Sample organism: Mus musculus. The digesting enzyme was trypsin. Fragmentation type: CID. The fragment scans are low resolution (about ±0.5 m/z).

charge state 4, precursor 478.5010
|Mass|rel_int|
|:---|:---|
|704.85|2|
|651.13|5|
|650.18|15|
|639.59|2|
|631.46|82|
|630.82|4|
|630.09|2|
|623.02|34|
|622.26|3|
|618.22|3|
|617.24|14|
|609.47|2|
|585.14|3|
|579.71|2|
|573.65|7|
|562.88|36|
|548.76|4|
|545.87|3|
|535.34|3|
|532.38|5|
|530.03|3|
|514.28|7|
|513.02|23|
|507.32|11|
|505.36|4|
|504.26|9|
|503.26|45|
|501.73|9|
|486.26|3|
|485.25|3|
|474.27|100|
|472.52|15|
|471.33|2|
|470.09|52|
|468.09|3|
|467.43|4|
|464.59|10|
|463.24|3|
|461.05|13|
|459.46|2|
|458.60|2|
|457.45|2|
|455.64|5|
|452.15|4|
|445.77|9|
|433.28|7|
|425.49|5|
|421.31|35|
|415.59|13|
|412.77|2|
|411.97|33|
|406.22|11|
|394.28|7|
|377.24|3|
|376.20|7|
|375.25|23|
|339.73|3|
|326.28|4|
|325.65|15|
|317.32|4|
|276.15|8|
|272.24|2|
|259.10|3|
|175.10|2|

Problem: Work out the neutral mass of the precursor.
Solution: By the relation M = (m/z − 1.00728) × 4, M is 1909.975 Da.

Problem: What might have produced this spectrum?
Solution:
- [TMT6plex]-RYEFQGNHFQVTR | 99%

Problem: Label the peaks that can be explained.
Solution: y(1) (175.10); y(2) (276.15); y(5) 2+ (325.65); y(3) (375.25); y(3) isotope (376.20); y(6) 2+ (394.28); y(10) 3+ (411.97); b(8) 3+ (421.31); precursor-H2O 4+ (474.27); y(4)-H2O (485.25); y(4) (503.26); y(4) isotope (504.26); b(10) 3+ (513.02); b(7) 2+ (562.88); y(10) 2+ (617.24); b(8) 2+ (631.46); y(5) or a(3) (650.18)